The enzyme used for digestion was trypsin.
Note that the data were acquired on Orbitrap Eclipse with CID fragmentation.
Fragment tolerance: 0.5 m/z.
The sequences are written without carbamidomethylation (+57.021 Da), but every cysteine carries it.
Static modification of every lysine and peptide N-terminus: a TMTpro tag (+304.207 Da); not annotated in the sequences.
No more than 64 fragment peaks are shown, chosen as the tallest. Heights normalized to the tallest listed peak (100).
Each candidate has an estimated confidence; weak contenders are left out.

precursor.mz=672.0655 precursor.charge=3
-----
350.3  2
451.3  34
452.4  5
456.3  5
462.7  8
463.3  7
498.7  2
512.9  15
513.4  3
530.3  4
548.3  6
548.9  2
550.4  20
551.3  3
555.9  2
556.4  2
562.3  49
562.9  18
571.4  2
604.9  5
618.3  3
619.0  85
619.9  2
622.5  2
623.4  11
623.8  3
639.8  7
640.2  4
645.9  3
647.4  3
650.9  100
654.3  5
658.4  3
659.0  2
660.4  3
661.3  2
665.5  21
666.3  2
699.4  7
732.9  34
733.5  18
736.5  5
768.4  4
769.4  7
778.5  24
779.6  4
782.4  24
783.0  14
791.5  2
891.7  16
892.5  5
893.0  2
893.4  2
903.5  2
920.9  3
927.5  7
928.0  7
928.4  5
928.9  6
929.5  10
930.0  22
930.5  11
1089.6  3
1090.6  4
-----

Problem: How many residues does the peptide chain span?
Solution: Number of residues: 12.

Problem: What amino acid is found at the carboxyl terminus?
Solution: Lysine [K].

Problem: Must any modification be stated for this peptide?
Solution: No, none to report.

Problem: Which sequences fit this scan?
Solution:
* EHQPDLVILDVK - 99%

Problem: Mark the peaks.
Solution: 451.3: y1; 550.4: y2; 665.5: y3; 778.5: y4; 891.7: y5; 658.4: y9^2+; 571.4: b2; 699.4: b3; 350.3: b3^2+; 456.3: b5^2+; 512.9: b6^2+; 562.3: b7^2+; 619.0: b8^2+; 732.9: b10^2+; 647.4: y3-18; 452.4: y1 isotope; 551.3: y2 isotope; 666.3: y3 isotope; 779.6: y4 isotope; 892.5: y5 isotope

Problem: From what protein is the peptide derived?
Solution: Transcriptional regulatory protein PdtaR (KY5_1969c, A0A291Q683), residues 75 to 86.